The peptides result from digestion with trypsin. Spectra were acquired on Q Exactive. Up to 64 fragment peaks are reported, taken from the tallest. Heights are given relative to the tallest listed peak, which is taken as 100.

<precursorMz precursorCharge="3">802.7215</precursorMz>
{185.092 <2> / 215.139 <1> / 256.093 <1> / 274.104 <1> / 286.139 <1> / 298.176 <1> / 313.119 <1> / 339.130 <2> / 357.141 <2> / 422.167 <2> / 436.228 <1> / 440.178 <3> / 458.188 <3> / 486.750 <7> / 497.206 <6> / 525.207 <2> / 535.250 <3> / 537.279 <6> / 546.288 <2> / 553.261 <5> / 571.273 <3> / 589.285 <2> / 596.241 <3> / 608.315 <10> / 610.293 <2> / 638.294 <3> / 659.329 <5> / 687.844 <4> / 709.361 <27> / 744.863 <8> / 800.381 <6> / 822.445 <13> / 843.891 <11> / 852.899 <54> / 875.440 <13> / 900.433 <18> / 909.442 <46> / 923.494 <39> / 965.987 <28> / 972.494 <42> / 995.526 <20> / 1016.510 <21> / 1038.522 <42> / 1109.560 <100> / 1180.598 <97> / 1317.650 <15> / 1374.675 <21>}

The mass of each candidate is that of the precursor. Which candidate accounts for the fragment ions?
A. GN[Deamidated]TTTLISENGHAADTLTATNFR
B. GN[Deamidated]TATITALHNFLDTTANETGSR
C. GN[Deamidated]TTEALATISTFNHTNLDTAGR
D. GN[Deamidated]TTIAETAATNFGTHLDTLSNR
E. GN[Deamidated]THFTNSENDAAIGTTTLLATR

A, peptide GN[Deamidated]TTTLISENGHAADTLTATNFR.

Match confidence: 95%
Peak assignments: 1109.560 -> y_10 | 1180.598 -> y_11 | 852.899 -> y_16++ | 909.442 -> y_17++ | 1038.522 -> y_9 | 923.494 -> y_8 | 965.987 -> y_18++ | 709.361 -> y_6 | 1016.510 -> y_19++ | 1374.675 -> y_13 | 900.433 -> b_9-H2O | 1317.650 -> y_12 | 822.445 -> y_7 | 843.891 -> y_16-H2O++ | 608.315 -> y_5 | 744.863 -> y_14++ | 800.381 -> y_15-H2O++ | 537.279 -> y_4 | 659.329 -> y_12++ | 687.844 -> y_13++ | 571.273 -> b_6-H2O | 458.188 -> b_5-H2O | 357.141 -> b_4-H2O | 589.285 -> b_6 | 436.228 -> y_3 | 274.104 -> b_3 | 256.093 -> b_3-H2O | 215.139 -> internal TL